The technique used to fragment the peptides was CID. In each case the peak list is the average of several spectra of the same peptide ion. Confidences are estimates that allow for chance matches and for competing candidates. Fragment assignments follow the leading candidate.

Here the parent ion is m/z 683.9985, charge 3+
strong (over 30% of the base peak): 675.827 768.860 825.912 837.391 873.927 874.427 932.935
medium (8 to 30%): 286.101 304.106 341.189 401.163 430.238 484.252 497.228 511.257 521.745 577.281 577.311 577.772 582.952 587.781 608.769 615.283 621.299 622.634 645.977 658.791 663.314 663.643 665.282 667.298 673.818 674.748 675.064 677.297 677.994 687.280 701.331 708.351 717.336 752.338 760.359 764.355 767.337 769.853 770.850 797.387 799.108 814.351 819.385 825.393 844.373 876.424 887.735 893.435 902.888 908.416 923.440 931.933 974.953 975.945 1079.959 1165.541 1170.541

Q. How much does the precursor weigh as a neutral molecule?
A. By the relation M = (m/z − 1.00728) × 3, M is 2048.974 Da.

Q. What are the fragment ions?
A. 286.101 b3-H2O, 304.106 b3, 341.189 y3, 401.163 b4, 511.257 internal PLWN, 577.311 y5, 582.952 y15+++, 621.299 y16+++, 667.298 y12-NH3++, 675.827 y12++, 677.994 prec-H2O+++, 708.351 y6, 760.359 y13-NH3++, 768.860 y13++, 814.351 b7, 819.385 y7-H2O, 825.393 y14++, 837.391 y7, 873.927 y15++, 874.427 y15++ isotope, 974.953 y17++, 1165.541 y10

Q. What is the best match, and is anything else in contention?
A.
1. TSDPLWNASQLEMVHHGK (99%)